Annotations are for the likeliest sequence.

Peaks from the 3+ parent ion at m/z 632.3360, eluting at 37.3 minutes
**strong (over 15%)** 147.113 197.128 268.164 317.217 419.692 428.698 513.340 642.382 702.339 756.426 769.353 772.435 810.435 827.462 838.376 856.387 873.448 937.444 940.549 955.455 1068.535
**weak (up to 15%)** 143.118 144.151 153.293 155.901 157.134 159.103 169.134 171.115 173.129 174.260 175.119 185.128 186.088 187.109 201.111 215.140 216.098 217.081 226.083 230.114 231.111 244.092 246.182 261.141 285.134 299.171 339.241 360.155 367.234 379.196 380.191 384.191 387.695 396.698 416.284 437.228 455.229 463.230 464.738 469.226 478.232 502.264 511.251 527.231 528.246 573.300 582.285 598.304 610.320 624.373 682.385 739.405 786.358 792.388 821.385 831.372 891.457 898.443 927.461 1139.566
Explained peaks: [(827.462, "y8"), (937.444, "b8-18"), (955.455, "b8"), (756.426, "y7"), (513.340, "y5"), (856.387, "b7"), (838.376, "b7-18"), (769.353, "b6"), (940.549, "y9"), (1068.535, "b9"), (419.692, "b7-18^2"), (317.217, "y3"), (268.164, "internal PVA"), (810.435, "y8-17"), (642.382, "y6"), (428.698, "b7^2"), (197.128, "b2-64"), (147.113, "y1"), (469.226, "b8-18^2"), (891.457, "b8-64"), (739.405, "y7-17"), (367.234, "internal PVAV"), (246.182, "y2"), (624.373, "y6-18"), (157.134, "internal LA-28"), (186.088, "internal AN"), (185.128, "internal LA"), (927.461, "a8"), (143.118, "internal VA-28"), (187.109, "internal SV"), (527.231, "b4"), (792.388, "b7-64"), (463.230, "b4-64"), (244.092, "internal NE"), (226.083, "internal NE-18"), (478.232, "b8^2"), (416.284, "y4"), (299.171, "internal LAN"), (216.098, "internal NE-28"), (171.115, "internal VA"), (380.191, "internal LEH"), (217.081, "internal ES")]
Proposed peptide: M(ox)LEHLESVLANEPVAVK
Estimated probability: 95%
Mods: oxidation on M1
Theoretical neutral mass: 1893.9870 Da
Mass error: -0.4 ppm
Share of listed intensity explained: 76%
Backbone bonds with an ion: 12 of 16
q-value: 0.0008
Protein: Probable alpha,alpha-trehalose-phosphate synthase [UDP-forming] 7 (TPS7, Q9LMI0)
Precursor neutral mass: 1893.986 Da
Termini: one end was not made by the enzyme

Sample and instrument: The sample was sourced from Arabidopsis thaliana. Protease: trypsin.